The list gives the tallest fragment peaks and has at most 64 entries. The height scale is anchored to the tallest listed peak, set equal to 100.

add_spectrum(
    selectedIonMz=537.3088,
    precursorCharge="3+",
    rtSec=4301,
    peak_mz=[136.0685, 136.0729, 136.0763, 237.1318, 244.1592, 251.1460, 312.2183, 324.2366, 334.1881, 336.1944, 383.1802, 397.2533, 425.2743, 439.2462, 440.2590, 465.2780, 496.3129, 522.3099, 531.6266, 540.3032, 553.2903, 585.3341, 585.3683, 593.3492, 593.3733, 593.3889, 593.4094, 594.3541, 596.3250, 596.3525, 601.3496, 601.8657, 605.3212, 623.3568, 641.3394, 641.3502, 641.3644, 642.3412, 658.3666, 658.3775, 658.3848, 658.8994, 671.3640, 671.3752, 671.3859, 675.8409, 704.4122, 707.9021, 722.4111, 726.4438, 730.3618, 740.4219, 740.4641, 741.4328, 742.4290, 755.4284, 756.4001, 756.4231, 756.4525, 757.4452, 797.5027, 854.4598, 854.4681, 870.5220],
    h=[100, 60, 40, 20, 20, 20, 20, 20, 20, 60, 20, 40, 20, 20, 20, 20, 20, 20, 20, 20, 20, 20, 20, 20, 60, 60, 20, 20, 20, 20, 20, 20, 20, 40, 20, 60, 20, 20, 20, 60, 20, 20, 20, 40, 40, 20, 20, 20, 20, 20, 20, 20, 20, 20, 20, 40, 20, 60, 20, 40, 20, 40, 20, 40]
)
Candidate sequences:
* TPLLDTVNYPVHLK - good, 95%
Elemental formula: C75H120N18O21; Calculated monoisotopic mass: 1608.8875 Da; Mass error: +10.6 ppm; Intensity explained: 20%; Cleavages seen: 7 of 13; Residues the ladder does not order: T1-L4, P10-V11, H12-K14
Peaks accounted for:
y5 593.3733
b6 641.3502
immonium Y 136.0763
y3 397.2533
b8 854.4598
b4 425.2743
prec-NH3+++ 531.6266
b5 540.3032
b7-H2O 722.4111
b7 740.4219
y6 756.4525

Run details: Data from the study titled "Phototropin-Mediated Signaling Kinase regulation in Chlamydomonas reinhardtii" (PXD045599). The sample under study is from Chlamydomonas reinhardtii. Proteins were subjected to digestion with trypsin. What were the spectra measured on? TripleTOF 5600.